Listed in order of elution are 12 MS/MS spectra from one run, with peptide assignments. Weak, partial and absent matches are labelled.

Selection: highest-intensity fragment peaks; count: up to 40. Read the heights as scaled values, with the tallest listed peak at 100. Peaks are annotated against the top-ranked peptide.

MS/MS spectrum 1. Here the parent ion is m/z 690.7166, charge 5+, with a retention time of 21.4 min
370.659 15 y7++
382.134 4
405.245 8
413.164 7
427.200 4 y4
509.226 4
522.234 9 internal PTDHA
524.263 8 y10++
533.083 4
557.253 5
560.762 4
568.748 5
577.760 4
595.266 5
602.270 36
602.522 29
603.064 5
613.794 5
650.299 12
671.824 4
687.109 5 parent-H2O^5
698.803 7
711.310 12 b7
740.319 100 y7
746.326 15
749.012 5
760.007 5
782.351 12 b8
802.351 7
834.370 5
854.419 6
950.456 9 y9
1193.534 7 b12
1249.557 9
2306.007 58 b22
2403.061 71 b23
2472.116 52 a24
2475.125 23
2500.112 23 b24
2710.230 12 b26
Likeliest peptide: MPGPEQAAPQADPHAGHHMHHAPPPIPTDHAAE 0.90
Error: -3.2 ppm
Observed mass: 3448.547 Da

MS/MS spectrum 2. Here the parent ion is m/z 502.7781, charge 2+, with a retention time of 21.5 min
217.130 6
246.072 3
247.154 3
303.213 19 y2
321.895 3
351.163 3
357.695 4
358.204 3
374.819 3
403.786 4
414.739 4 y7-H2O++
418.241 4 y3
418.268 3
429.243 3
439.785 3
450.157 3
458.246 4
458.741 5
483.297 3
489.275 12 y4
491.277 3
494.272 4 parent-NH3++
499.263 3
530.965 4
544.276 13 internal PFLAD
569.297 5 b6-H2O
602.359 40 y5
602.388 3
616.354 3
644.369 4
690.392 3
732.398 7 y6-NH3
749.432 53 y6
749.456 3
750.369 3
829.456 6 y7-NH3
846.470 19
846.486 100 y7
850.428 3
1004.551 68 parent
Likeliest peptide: SAPFLADKR 0.99
Error: -3.4 ppm
Observed mass: 1003.542 Da

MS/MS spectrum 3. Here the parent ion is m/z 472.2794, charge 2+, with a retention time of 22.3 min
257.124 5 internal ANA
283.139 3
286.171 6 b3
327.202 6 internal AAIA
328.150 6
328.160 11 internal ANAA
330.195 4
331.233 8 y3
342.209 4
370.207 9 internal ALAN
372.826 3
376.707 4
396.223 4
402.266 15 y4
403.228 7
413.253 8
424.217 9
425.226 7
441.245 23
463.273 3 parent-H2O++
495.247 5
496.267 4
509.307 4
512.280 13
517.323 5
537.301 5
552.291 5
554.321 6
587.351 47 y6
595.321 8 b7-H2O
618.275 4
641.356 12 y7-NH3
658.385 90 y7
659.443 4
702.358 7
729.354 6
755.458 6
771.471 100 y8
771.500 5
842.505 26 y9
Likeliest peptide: TALANAAIAK 0.99
Error: -5.9 ppm
Observed mass: 942.544 Da

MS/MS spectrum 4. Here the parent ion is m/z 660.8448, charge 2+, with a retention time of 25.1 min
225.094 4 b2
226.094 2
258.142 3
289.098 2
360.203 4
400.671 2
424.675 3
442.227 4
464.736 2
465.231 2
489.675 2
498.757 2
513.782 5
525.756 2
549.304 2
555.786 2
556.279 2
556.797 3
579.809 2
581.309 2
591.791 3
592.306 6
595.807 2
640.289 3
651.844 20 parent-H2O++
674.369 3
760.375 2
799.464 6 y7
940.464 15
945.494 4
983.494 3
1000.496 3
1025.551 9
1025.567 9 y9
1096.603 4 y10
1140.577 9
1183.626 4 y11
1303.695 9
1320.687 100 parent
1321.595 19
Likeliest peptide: HSAPEPDLTVVR 0.65
Observed mass: 1319.675 Da

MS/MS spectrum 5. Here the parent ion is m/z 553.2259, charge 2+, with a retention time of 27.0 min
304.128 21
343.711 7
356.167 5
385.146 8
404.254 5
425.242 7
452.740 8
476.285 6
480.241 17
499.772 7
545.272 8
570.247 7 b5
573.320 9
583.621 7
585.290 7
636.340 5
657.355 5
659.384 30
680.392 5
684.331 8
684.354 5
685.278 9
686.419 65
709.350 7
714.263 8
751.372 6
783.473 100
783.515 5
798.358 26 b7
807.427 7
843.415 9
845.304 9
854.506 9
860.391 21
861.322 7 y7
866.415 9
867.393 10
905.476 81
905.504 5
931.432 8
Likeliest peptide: LMMHGLDC(+57.02)E 0.70
Observed mass: 1104.437 Da

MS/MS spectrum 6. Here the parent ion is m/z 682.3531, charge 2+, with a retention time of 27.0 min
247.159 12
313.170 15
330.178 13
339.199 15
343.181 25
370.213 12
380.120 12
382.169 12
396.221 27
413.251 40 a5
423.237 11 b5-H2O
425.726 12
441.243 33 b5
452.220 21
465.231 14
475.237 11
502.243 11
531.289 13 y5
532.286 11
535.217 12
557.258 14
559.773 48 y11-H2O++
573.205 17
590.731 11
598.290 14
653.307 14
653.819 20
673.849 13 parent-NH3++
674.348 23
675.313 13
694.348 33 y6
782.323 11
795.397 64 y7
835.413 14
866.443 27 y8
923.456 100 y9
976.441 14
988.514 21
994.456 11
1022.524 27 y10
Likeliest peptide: AGVNVGATYADAVR 0.90
Error: +1.8 ppm
Observed mass: 1362.692 Da

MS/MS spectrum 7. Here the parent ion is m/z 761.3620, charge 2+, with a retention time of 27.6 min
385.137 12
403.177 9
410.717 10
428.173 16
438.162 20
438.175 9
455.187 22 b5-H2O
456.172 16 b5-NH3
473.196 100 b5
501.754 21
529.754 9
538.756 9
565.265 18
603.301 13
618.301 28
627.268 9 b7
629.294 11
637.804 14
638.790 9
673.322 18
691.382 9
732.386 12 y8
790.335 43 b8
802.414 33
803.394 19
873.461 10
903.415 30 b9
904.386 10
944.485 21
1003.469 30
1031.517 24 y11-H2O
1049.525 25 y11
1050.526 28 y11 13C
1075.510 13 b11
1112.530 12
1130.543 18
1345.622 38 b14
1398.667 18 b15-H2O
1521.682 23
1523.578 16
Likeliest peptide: GSAQEPGYLTAAQAAS 0.90
Error: -0.8 ppm
Observed mass: 1520.709 Da

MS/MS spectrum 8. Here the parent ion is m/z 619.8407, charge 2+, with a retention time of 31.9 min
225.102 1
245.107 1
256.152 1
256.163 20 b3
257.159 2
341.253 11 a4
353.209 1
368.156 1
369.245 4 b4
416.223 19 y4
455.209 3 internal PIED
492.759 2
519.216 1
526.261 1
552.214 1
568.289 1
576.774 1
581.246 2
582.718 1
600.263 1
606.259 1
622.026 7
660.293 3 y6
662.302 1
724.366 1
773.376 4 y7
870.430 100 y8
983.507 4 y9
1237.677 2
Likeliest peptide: LAAIPIEDPGSR 0.90
Error: +0.2 ppm
Observed mass: 1237.667 Da

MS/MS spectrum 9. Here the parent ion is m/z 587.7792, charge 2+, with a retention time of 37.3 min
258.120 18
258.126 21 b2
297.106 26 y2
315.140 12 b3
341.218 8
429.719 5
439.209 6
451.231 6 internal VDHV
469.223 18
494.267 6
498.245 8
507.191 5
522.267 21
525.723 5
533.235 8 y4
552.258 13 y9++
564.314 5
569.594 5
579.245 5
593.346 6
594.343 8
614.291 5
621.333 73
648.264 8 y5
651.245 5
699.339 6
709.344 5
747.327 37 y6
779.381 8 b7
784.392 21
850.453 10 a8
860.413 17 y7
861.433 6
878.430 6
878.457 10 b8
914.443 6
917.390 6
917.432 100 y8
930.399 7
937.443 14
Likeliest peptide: AWGLVDHVYD 0.99
Error: -1.4 ppm
Observed mass: 1173.544 Da

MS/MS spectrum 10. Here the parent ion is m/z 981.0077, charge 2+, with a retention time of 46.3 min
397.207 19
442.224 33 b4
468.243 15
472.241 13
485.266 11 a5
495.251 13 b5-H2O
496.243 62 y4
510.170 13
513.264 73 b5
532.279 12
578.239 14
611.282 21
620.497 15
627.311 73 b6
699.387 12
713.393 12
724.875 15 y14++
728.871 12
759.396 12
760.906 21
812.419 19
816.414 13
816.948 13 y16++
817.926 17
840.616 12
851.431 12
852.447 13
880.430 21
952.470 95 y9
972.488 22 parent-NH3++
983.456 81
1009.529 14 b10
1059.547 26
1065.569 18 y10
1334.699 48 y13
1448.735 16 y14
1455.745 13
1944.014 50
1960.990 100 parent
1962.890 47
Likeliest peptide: DNVLANPTALANGTLSAYR 0.90
Error: -0.3 ppm
Observed mass: 1960.001 Da

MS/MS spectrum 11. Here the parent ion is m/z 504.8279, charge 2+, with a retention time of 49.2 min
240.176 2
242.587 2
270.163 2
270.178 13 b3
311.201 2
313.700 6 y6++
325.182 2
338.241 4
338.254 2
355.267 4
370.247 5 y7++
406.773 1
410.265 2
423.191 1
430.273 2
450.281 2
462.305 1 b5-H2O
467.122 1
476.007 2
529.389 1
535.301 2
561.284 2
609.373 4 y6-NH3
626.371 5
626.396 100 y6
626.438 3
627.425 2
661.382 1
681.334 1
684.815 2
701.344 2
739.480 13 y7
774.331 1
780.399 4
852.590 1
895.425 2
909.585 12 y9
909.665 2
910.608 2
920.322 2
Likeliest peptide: VGLLPGALLR 0.60
Observed mass: 1007.641 Da

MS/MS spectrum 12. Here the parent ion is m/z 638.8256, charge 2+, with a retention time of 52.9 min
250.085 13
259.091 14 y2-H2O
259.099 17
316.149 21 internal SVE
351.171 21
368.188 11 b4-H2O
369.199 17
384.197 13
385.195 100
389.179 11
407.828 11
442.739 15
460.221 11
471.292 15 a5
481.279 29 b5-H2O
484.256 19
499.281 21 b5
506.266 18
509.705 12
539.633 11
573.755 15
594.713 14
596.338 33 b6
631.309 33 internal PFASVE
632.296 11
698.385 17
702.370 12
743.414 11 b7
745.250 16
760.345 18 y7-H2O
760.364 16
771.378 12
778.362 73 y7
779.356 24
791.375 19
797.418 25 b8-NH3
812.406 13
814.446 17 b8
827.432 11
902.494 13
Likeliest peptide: NGITLPFASVEE 0.80
Observed mass: 1275.637 Da

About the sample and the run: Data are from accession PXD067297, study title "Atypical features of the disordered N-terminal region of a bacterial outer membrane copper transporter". Organism of origin: Caulobacter vibrioides NA1000. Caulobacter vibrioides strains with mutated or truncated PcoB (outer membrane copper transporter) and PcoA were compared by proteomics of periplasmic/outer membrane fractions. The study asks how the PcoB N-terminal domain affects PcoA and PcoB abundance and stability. Sample details: strain: NA1000; medium: PYE. The enzyme used for digestion was trypsin. The measurements were made on timsTOF Pro.